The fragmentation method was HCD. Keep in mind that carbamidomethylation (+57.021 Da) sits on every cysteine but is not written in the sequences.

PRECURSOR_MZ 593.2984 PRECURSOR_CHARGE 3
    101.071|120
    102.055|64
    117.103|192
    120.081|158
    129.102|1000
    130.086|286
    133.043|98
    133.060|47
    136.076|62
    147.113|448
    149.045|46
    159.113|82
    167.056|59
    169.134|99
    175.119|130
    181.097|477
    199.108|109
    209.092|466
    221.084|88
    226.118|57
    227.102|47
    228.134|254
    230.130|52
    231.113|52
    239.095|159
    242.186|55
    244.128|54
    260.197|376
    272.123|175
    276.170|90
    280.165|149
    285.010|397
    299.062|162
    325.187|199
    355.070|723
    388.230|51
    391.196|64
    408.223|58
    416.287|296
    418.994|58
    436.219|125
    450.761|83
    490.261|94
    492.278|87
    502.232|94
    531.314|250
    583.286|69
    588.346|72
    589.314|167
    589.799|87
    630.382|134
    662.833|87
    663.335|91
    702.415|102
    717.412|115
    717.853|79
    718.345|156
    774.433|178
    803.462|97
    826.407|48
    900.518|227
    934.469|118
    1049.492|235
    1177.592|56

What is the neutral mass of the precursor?
The calculation (m/z − 1.00728) × 3 returns 1776.873 Da.

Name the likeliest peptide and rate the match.
1. EPVQFKDCGSVDGVIK - near certain

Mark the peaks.
101.071 -> Imm-Q | 102.055 -> a(1) | 120.081 -> Imm-F | 129.102 -> y(1)-H2O | 130.086 -> y(1)-NH3 | 133.043 -> Imm-C(cam) | 147.113 -> y(1) | 199.108 -> a(2) | 209.092 -> b(2)-H2O | 226.118 -> internal-GSV-H2O | 227.102 -> b(2) | 242.186 -> y(2)-H2O | 244.128 -> internal-GSV | 260.197 -> y(2) | 272.123 -> internal-VDG | 325.187 -> internal-PVQ | 391.196 -> internal-FKD | 416.287 -> y(4) | 436.219 -> b(4)-H2O | 531.314 -> y(5) | 583.286 -> b(5)-H2O | 630.382 -> y(6) | 662.833 -> y(12)++ | 663.335 -> y(12)++ isotope | 717.412 -> y(7) | 717.853 -> y(13)-H2O++ | 718.345 -> y(13)-NH3++ | 774.433 -> y(8) | 826.407 -> b(7)-H2O | 934.469 -> y(9) | 1049.492 -> y(10) | 1177.592 -> y(11)

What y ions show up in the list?
y1, y2, y4, y5, y6, y7, y8, y9, y10, y11 and y12.

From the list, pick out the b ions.
b2.

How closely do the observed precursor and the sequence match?
The m/z calculates to 593.2978, so the error is +1.0 ppm.

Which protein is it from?
NPC intracellular cholesterol transporter 2 (NPC2, P61916), residues 20 to 35.